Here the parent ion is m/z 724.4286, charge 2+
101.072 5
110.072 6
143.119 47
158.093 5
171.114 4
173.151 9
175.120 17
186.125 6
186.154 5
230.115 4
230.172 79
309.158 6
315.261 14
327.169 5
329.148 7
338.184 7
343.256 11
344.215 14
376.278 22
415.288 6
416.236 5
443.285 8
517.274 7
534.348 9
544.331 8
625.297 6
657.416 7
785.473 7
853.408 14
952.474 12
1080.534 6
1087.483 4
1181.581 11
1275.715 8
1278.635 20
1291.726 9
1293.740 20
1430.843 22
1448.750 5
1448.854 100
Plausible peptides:
1. [+229.1629]-NVATAVTGEK[+229.1629] (confidence 90%)
Modified residues: a TMT 6/10/11-plex tag on the N-terminus and a TMT 6/10/11-plex tag on K10; Precursor error: -1.5 ppm; Cleavages seen: 4 of 9; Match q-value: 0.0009
Explained peaks: 230.172 intact tag, 344.215 b1, 376.278 y1, 415.288 a2, 443.285 b2, 544.331 y3-H2O, 785.473 b6

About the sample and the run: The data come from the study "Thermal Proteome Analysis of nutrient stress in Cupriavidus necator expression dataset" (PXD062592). Organism(s): Cupriavidus necator H16. Recorded for this sample: strain: H16; material: cells. The peptides come from proteins digested with trypsin. Run on Q Exactive. Fragments with a clear isotope pattern were recalculated as singly charged ions.